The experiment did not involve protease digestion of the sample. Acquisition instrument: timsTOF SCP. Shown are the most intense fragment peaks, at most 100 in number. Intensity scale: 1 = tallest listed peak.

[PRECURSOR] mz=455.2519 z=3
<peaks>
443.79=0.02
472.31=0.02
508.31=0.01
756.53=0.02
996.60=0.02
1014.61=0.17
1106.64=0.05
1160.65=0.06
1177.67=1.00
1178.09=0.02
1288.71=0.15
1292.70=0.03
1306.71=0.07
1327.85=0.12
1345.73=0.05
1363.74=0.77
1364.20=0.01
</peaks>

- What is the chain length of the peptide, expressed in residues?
  The peptide has 11 residues.

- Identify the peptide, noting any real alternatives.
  {"GEYEERKLIRA": "99%"}

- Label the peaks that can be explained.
  y4 at 472.31; y6 at 756.53; y8-H2O at 996.60; y8 at 1014.61; y9-NH3 at 1160.65; y9 at 1177.67; y10-H2O at 1288.71; y10 at 1306.71; precursor at 1363.74

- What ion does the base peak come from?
  At m/z 1177.67: y9, corresponding to the last 9 residues (YEERKLIRA), charge 1+.